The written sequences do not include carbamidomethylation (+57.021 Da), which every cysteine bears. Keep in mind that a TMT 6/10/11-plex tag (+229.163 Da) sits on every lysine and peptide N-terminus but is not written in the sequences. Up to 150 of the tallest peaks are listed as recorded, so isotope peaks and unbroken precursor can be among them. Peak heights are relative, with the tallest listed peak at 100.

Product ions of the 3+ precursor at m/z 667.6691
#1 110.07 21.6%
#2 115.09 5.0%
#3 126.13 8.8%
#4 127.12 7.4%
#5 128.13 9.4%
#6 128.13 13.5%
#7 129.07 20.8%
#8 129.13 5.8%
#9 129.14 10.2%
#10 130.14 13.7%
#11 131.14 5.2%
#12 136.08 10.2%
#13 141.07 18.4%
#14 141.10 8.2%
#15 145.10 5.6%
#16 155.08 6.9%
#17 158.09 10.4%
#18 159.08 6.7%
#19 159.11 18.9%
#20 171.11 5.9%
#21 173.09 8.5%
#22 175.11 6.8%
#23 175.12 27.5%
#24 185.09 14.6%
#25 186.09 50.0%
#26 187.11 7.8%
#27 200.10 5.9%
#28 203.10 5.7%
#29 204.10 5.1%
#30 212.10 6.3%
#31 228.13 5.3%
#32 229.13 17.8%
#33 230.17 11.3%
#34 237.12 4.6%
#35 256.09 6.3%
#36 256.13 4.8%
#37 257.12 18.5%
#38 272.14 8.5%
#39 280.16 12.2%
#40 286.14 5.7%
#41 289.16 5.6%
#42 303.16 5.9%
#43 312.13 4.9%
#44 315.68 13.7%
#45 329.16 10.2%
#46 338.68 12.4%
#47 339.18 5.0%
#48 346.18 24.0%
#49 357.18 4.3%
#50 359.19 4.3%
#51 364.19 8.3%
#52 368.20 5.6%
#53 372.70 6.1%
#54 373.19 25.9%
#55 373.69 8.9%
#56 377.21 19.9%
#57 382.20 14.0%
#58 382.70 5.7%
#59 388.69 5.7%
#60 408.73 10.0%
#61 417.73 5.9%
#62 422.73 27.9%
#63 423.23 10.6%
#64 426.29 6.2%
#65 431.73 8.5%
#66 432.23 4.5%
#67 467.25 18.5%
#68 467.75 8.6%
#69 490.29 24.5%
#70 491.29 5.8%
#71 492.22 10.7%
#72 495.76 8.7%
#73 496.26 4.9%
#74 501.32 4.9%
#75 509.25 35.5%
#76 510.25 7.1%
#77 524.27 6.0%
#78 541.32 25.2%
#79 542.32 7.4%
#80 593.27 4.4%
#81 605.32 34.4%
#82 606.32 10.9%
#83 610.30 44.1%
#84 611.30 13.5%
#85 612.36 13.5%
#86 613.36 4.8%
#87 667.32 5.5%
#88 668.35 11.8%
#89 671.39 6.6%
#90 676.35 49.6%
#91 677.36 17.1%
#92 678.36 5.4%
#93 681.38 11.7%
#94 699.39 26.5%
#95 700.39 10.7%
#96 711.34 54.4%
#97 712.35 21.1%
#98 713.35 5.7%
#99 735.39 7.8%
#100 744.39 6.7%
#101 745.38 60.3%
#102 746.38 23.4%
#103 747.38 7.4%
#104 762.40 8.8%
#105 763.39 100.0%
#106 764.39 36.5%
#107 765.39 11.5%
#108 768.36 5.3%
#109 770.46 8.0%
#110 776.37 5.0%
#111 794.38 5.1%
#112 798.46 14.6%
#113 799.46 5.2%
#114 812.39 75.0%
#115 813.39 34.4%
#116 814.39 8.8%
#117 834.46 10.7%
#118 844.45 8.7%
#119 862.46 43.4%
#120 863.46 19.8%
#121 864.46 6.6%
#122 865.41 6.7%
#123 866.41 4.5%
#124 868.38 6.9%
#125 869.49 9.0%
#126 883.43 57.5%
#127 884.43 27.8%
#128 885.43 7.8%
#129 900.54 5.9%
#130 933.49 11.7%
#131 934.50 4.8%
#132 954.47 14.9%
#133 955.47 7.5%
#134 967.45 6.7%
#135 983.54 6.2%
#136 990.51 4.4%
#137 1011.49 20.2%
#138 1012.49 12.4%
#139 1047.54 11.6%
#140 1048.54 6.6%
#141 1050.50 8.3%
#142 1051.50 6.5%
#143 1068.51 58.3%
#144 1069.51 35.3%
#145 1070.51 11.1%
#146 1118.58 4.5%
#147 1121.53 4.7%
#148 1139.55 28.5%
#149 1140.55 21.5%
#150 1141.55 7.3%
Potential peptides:
#1 M[Oxidation]LN[Deamidated]ASVAGGAATTTYGNR [99%]
Molecular formula: C80[13C]4H138N23[15N]O30S
Mass error: +0.9 ppm
Matched intensity: 80%
Cleavages seen: 17 of 17
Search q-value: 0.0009
Organism: Synechococcus elongatus
Neutral mass: 1999.985 Da
Order taken from the database: none
Labelled peaks:
tag reporter	126.13
tag reporter	127.12
tag reporter	128.13
tag reporter	128.13
AG internal	129.07
tag reporter	129.13
tag reporter	129.14
tag reporter	130.14
tag reporter	131.14
Imm-Y	136.08
AS-18 internal	141.07
AT-28 internal	145.10
AT-18 internal	155.08
y1-17	158.09
AS internal	159.08
SV-28 internal	159.11
VA internal	171.11
AT internal	173.09
TT-28 internal	175.11
y1	175.12
TT-18 internal	185.09
AGG internal	186.09
SV internal	187.11
GAA internal	200.10
TT internal	203.10
VAG internal	228.13
cleaved tag	230.17
AGGA internal	257.12
y2-17	272.14
y2	289.16
y3-17	329.16
y3	346.18
b1	377.21
b2-64	426.29
b2	490.29
b2 M+1	491.29
y4-17	492.22
y4	509.25
y4 M+1	510.25
b3-64	541.32
b3-64 M+1	542.32
y5-17	593.27
b3	605.32
b3 M+1	606.32
y5	610.30
y5 M+1	611.30
b4-64	612.36
b4-64 M+1	613.36
b4	676.35
b4 M+1	677.36
b4 M+2	678.36
b5-64	699.39
b5-64 M+1	700.39
y6	711.34
y6 M+1	712.35
y6 M+2	713.35
a5	735.39
b5-18	745.38
b5-18 M+1	746.38
b5-18 M+2	747.38
b5	763.39
b5 M+1	764.39
b5 M+2	765.39
y7-18	794.38
b6-64	798.46
b6-64 M+1	799.46
y7	812.39
y7 M+1	813.39
y7 M+2	814.39
a6	834.46
b6-18	844.45
b6	862.46
b6 M+1	863.46
b6 M+2	864.46
y8-18	865.41
y8-18 M+1	866.41
b7-64	869.49
y8	883.43
y8 M+1	884.43
y8 M+2	885.43
b7	933.49
b7 M+1	934.50
y9	954.47
y9 M+1	955.47
b9-64	983.54
b8	990.51
y10	1011.49
y10 M+1	1012.49
b9	1047.54
b9 M+1	1048.54
y11-18	1050.50
y11-18 M+1	1051.50
y11	1068.51
y11 M+1	1069.51
y11 M+2	1070.51
b10	1118.58
y12-18	1121.53
y12	1139.55
y12 M+1	1140.55
y12 M+2	1141.55

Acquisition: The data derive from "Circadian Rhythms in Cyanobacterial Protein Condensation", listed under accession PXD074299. Species: Synechococcus elongatus PCC 7942 = FACHB-805. Experimental condition: strain: PCC 7942; time: dawn; extract: soluble supernatant fraction. The proteins had been digested by trypsin. Instrument: Orbitrap Fusion Lumos, HCD.